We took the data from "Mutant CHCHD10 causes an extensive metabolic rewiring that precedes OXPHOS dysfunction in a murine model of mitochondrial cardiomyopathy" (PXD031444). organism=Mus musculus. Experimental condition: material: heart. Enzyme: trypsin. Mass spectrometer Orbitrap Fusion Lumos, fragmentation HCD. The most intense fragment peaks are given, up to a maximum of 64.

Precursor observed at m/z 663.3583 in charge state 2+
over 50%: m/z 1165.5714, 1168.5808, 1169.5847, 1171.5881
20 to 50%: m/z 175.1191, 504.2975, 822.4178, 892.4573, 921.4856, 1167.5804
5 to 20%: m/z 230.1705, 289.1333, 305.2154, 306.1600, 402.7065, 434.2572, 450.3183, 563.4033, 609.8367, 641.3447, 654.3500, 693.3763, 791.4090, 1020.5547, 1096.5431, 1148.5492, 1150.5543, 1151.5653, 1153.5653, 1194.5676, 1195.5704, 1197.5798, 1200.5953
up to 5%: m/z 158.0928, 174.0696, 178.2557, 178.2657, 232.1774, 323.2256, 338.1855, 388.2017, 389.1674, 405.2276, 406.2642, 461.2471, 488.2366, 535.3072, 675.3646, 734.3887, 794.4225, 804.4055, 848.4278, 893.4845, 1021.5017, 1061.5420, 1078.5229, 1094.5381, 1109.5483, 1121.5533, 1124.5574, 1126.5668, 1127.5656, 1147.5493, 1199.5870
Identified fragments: {"y1-NH3+": 158.0928, "y1+": 175.1191, "y2-NH3+": 289.1333, "tag ion": 305.2154, "y2+": 306.1600, "y3-NH3+": 388.2017, "int TGTE": 389.1674, "y3+": 405.2276, "a1+": 406.2642, "b1+": 434.2572, "y4+": 504.2975, "b2+": 535.3072, "parent-H2O++": 654.3500, "b4-H2O+": 675.3646, "b4+": 693.3763, "y6+": 734.3887, "y7+": 791.4090, "a5+": 794.4225, "b5-H2O+": 804.4055, "b5+": 822.4178, "y8+": 892.4573, "b6+": 921.4856, "b7+": 1020.5547}
First choice: (tmtpro)-ETGTEVVMR
Confidence in the match: near certain, 99%
Next best: -
Modified residues: a TMTpro tag on the N-terminus; Molecular formula: C49[13C]7H97N13[15N]2O19S; Theoretical neutral mass: 1324.6981 Da; Precursor mass error: +2.9 ppm; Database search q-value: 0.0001; From protein: Mitochondrial transcription rescue factor 1 (Mtres1, Q9CQF4); Protein positions: 197-205; Protein's organism: Mus musculus; Neutral mass: 1324.702 Da; Residues whose order the peaks leave open: none